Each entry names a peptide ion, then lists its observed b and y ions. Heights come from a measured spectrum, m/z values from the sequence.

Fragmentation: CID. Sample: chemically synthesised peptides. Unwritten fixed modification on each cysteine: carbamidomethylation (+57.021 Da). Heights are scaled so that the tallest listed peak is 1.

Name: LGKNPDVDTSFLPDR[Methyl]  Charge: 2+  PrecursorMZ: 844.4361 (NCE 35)
> 299.208/0.05 [b3]
> 304.162/0.03 [y2]
> 401.214/0.15 [y3]
> 413.251/0.40 [b4]
> 420.217/0.01 [b8++]
> 425.227/0.01 [y7++]
> 510.303/0.04 [b5]
> 514.298/0.06 [y4]
> 532.275/0.02 [y9++]
> 587.791/0.04 [b11++]
> 625.330/0.11 [b6]
> 638.314/0.03 [y11++]
> 644.333/0.01 [b12++]
> 661.367/0.16 [y5]
> 695.336/0.03 [y12++]
> 724.399/0.11 [b7]
> 748.399/0.10 [y6]
> 750.372/0.02 [b14++]
> 759.383/0.32 [y13++]
> 787.894/0.13 [y14++]
> 849.446/0.08 [y7]
> 940.473/0.04 [b9]
> 964.473/0.32 [y8]
> 1027.505/0.04 [b10]
> 1063.542/0.16 [y9]
> 1174.574/0.07 [b11]
> 1178.569/0.08 [y10]
> 1275.622/1.00 [y11]
> 1287.658/0.23 [b12]
> 1384.711/0.03 [b13]
> 1389.664/0.32 [y12]
> 1499.738/0.12 [b14]

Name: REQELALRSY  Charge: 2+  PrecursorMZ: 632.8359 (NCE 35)
> 182.081/0.02 [y1]
> 269.113/0.20 [y2]
> 286.151/0.10 [b2]
> 364.190/0.04 [b6++]
> 414.210/0.04 [b3]
> 425.214/0.06 [y3]
> 490.264/0.16 [y8++]
> 498.783/1.00 [b8++]
> 538.298/0.06 [y4]
> 542.299/0.61 [b9++]
> 543.252/0.90 [b4]
> 609.336/0.18 [y5]
> 656.336/0.16 [b5]
> 722.420/0.45 [y6]
> 727.373/0.45 [b6]
> 840.457/0.37 [b7]
> 851.462/0.06 [y7]
> 979.521/0.39 [y8]
> 1083.591/0.02 [b9]
> 1108.563/0.22 [y9]

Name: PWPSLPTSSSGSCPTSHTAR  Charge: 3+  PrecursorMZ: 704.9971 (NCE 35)
> 284.139/0.11 [b2]
> 581.308/0.02 [b5]
> 766.842/0.10 [y15++]
> 769.395/0.01 [y7]
> 823.384/0.02 [y16++]
> 866.900/0.02 [y17++]
> 915.426/1.00 [y18++]

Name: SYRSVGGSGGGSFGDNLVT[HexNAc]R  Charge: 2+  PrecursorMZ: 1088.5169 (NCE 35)
> 407.204/0.02 [b3]
> 479.246/0.01 [y2]
> 593.304/0.01 [b5]
> 691.398/0.02 [y4]
> 794.379/0.01 [b8]
> 805.441/0.67 [y5]
> 851.401/0.01 [b9]
> 885.419/0.03 [y17++]
> 908.422/0.01 [b10]
> 963.469/0.04 [y18++]
> 965.444/0.03 [b11]
> 1052.476/0.01 [b12]
> 1124.558/0.01 [y8]
> 1199.544/0.02 [b13]
> 1256.565/0.01 [b14]
> 1268.612/0.01 [y10]
> 1325.633/0.01 [y11]
> 1371.592/1.00 [b15]
> 1382.655/0.02 [y12]
> 1469.687/0.01 [y13]
> 1485.635/0.02 [b16]
> 1526.708/0.01 [y14]
> 1583.730/0.03 [y15]
> 1598.719/0.02 [b17]
> 1682.798/0.01 [y16]
> 1697.788/0.04 [b18]
> 1769.830/0.03 [y17]